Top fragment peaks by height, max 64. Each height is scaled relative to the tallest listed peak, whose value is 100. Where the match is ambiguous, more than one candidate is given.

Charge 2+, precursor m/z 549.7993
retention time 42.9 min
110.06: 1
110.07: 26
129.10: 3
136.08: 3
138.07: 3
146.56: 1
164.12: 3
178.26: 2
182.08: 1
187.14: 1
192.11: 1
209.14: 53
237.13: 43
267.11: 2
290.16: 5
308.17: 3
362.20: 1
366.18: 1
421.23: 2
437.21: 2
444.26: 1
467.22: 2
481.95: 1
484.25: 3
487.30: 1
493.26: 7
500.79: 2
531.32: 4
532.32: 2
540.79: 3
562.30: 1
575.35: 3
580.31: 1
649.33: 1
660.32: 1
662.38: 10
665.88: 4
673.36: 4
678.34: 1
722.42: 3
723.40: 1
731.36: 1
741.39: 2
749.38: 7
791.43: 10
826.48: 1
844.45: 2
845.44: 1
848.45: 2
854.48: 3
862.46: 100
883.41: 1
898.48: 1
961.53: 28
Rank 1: HVAESSLSRL, 99%
Precursor mass error: +1.0 ppm
Share of listed intensity explained: 78%
Bond coverage: 6 of 9
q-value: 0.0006
From protein: F-box/LRR-repeat protein 15 (FBXL15, Q9H469)
Precursor neutral mass: 1097.584 Da
Residues whose order the peaks leave open: S6-R9
Fragment matches:
862.46,y8
209.14,a2
237.13,b2
961.53,y9
110.07,immonium H
662.38,y6
791.43,y7
290.16,b3-18
540.79,p-18(2+)
575.35,y5
484.25,b9(2+)
308.17,b3
844.45,y8-18
437.21,b4
845.44,y8-17
444.26,int(SLSR)

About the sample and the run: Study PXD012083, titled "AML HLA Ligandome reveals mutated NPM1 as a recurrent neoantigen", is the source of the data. The material is from Homo sapiens. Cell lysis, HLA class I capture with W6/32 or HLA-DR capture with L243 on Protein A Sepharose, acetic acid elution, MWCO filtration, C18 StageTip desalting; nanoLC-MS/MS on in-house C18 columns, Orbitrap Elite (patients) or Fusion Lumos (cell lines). Sample details: clinical group: acute myeloid leukemia; extract: HLA-bound peptides (immunoprecipitation). Enzyme: none (no digestion step). MS/MS fragmentation: HCD.